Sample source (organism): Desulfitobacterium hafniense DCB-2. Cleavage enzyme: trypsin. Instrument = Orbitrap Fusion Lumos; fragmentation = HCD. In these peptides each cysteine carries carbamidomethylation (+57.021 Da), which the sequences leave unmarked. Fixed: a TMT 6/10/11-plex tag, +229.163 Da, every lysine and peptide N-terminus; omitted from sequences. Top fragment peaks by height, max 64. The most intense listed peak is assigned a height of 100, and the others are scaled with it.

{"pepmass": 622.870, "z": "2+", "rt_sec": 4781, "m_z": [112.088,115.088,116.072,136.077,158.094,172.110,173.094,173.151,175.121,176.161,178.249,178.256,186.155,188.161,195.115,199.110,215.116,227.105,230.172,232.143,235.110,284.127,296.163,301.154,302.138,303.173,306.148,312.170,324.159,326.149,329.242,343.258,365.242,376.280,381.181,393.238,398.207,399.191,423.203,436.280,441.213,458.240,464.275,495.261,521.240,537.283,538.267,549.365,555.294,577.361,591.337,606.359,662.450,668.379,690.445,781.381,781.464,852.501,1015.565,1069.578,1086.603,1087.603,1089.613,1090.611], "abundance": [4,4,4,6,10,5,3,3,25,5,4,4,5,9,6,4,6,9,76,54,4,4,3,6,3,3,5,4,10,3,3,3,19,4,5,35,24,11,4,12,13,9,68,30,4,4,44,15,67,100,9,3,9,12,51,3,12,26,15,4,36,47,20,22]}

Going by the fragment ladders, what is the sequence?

With a charge of 2+, the precursor at m/z 622.870 amounts to 1243.725 Da as a neutral molecule.

Beginning at water plus a proton (19.018), read the y ions from the C-terminus:
y1 175.121: +156.103 = R
y2 232.143: +57.022 = G
y4 458.240: +226.097 = perhaps E + P (order unknown)
y5 555.294: +97.054 = P
y6 668.379: +113.085 = L/I
y7 781.464: +113.085 = L/I
y8 852.501: +71.037 = A
Between the last y ion and the whole peptide (MH+): 392.23 = Y with the terminal +229.16

b series, N-terminal residue first, counted from a proton (1.007):
b1 393.238: +392.231 = Y with the terminal +229.16
b2 464.275: +71.037 = A
b3 577.361: +113.086 = L/I
b4 690.445: +113.084 = L/I

These steps get as far as YALLP(226.097 Da)GR, leaving the gaps open. L is written for L/I.

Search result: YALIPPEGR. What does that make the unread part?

226.097: PE, 226.095 by calculation
The whole peptide comes to 1243.713 Da, against 1243.725 measured.

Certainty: firm
Fragment annotation: 112.088 imm R-17; 136.077 imm Y; 158.094 y1-17; 175.121 y1; 195.115 int(PP); 199.110 int(PE-28); 215.116 y2-17; 227.105 int(PE); 230.172 intact tag; 232.143 y2; 284.127 int(PEG); 306.148 int(PPE-18); 324.159 int(PPE); 365.242 a1; 381.181 int(PPEG); 393.238 b1; 436.280 a2; 441.213 y4-17; 458.240 y4; 464.275 b2; 537.283 y5-18; 538.267 y5-17; 549.365 a3; 555.294 y5; 577.361 b3; 662.450 a4; 668.379 y6; 690.445 b4; 781.464 y7; 852.501 y8